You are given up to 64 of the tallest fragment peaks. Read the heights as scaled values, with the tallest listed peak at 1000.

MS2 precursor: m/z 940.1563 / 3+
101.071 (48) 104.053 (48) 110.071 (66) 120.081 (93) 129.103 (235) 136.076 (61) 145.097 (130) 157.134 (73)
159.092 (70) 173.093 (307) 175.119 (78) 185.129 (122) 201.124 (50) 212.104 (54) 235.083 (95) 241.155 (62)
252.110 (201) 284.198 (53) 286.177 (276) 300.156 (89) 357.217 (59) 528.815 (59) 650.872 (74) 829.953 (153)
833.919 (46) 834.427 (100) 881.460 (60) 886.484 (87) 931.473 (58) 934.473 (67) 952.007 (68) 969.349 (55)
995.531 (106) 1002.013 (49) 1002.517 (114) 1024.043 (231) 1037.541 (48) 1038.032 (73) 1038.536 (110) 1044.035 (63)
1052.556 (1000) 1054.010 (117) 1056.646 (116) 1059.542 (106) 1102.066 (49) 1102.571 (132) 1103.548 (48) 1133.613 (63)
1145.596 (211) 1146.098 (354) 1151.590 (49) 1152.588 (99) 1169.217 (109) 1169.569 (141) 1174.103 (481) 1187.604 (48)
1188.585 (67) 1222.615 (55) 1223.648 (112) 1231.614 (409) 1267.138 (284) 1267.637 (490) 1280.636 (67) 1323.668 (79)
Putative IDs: {"TALADGWGGSMIGTELSDILFGTPRPR": "very strong"}
Chemical formula: C124H196N34O39S | Precursor mass error: +12.4 ppm | Share of listed intensity explained: 67% | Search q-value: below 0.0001 | Source protein: Carbon monoxide dehydrogenase (cooS, Q72A99) | Taxon: Nitratidesulfovibrio vulgaris | Measured neutral mass: 2817.447 Da | Stretches of unproven order: T1-A2, G13-D18, I19-P26
Ions assigned:
101.071 (48)[unassigned] 104.053 (48)[Imm-M] 110.071 (66)[unassigned] 120.081 (93)[Imm-F] 129.103 (235)[unassigned] 136.076 (61)[unassigned] 145.097 (130)[a(2)] 157.134 (73)[int. AL-CO]
159.092 (70)[Imm-W] 173.093 (307)[b(2)] 175.119 (78)[y(1)] 185.129 (122)[int. AL] 201.124 (50)[int. LS] 212.104 (54)[unassigned] 235.083 (95)[unassigned] 241.155 (62)[unassigned]
252.110 (201)[unassigned] 284.198 (53)[unassigned] 286.177 (276)[b(3)] 300.156 (89)[int. LAD] 357.217 (59)[b(4)] 528.815 (59)[y(9)^2] 650.872 (74)[unassigned] 829.953 (153)[y(15)^2]
833.919 (46)[unassigned] 834.427 (100)[unassigned] 881.460 (60)[unassigned] 886.484 (87)[y(16)^2] 931.473 (58)[unassigned] 934.473 (67)[p-NH3^3] 952.007 (68)[y(17)^2] 969.349 (55)[unassigned]
995.531 (106)[y(18)^2] 1002.013 (49)[unassigned] 1002.517 (114)[unassigned] 1024.043 (231)[y(19)^2] 1037.541 (48)[unassigned] 1038.032 (73)[unassigned] 1038.536 (110)[unassigned] 1044.035 (63)[y(20)-NH3^2]
1052.556 (1000)[y(20)^2] 1054.010 (117)[unassigned] 1056.646 (116)[y(9)] 1059.542 (106)[unassigned] 1102.066 (49)[unassigned] 1102.571 (132)[unassigned] 1103.548 (48)[unassigned] 1133.613 (63)[unassigned]
1145.596 (211)[y(21)^2] 1146.098 (354)[y(21)^2 M+1] 1151.590 (49)[unassigned] 1152.588 (99)[unassigned] 1169.217 (109)[unassigned] 1169.569 (141)[unassigned] 1174.103 (481)[y(22)^2] 1187.604 (48)[unassigned]
1188.585 (67)[unassigned] 1222.615 (55)[y(23)-H2O^2] 1223.648 (112)[unassigned] 1231.614 (409)[y(23)^2] 1267.138 (284)[y(24)^2] 1267.637 (490)[y(24)^2 M+1] 1280.636 (67)[unassigned] 1323.668 (79)[y(25)^2]

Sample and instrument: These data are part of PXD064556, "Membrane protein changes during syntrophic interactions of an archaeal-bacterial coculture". The study's record names Nitratidesulfovibrio vulgaris str. Hildenborough and Methanococcus maripaludis S2. Conditions of this sample: material: whole cells; medium: CCMA medium, anaerobic, 37 °C; time: stationary phase. The sample was digested using trypsin. Precursors were fragmented using HCD; instrument: Orbitrap Exploris 480.